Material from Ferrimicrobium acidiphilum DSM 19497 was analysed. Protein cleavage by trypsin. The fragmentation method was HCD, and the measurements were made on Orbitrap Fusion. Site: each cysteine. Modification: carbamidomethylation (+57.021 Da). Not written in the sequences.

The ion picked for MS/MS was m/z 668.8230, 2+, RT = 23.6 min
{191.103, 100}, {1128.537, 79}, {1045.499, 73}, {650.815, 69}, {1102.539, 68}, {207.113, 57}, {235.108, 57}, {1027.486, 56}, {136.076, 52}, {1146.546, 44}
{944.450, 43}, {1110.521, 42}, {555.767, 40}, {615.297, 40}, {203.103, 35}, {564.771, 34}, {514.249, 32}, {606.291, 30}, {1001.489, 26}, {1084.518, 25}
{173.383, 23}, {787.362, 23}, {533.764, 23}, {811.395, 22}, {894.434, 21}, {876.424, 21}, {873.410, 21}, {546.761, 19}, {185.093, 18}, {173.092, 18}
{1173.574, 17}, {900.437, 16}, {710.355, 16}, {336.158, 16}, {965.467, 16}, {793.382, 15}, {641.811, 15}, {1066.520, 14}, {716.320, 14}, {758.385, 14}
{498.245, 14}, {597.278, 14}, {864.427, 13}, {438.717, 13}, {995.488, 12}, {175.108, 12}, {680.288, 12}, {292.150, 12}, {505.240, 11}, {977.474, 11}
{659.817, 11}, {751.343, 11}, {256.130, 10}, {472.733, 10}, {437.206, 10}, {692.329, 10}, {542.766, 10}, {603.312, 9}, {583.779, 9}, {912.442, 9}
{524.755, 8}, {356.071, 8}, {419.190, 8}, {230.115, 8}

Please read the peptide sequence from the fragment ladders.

Converting the precursor at m/z 668.8230 (2+) to neutral mass gives 1335.631 Da.

Reading the y ions from the C-terminus, with water plus a proton (19.018) as the start:
y2 191.103: +172.085 = possibly A + T
y3 292.150: +101.047 = T
y(n) 716.320: +424.170 = a gap, not read here
y(n) 787.362: +71.042 = A
y(n) 900.437: +113.075 = L/I
y(n) 1001.489: +101.052 = T
y(n) 1102.539: +101.050 = T
y(n) 1173.574: +71.035 = A
Whole peptide (MH+) minus the last y ion: 163.06 = Y

b ladder from the N-terminus, baseline proton = 1.007:
b2 235.108: +234.101 = possibly A + Y, or F + S, or H + P
b3 336.158: +101.050 = T
b4 437.206: +101.048 = T
b(n) 758.385: +321.179 = a gap, not read here
b(n) 873.410: +115.025 = D
b(n) 944.450: +71.040 = A
b(n) 1045.499: +101.049 = T
b(n) 1146.546: +101.047 = T
From the last b ion to the whole peptide (MH+, less water): 172.08 = possibly A + T

b 758.385 plus y 716.320 differs from the neutral mass plus two protons by 137.06 = H

Partial sequence: YATTLAHDATT<172.085>. L = Leu or Ile.

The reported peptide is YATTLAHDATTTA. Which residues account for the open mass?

The gap of 172.085 is TA, calculated 172.085.
The whole peptide comes to 1335.631 Da, against 1335.631 measured.

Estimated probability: 99%
What each peak is: 136.076 imm(Y), 173.092 y(2)-H2O, 175.108 int(TT-CO), 185.093 int(TT-H2O), 191.103 y(2), 203.103 int(TT), 207.113 a(2), 235.108 b(2), 292.150 y(3), 336.158 b(3), 419.190 b(4)-H2O, 437.206 b(4), 472.733 b(9)²⁺, 514.249 b(10)-H2O²⁺, 542.766 y(11)-H2O²⁺, 564.771 b(11)-H2O²⁺, 603.312 b(6)-H2O, 615.297 b(12)-H2O²⁺, 659.817 parent-H2O²⁺, 716.320 y(7), 758.385 b(7), 787.362 y(8), 873.410 b(8), 900.437 y(9), 944.450 b(9), 1001.489 y(10), 1027.486 b(10)-H2O, 1045.499 b(10), 1084.518 y(11)-H2O, 1102.539 y(11), 1128.537 b(11)-H2O, 1146.546 b(11), 1173.574 y(12)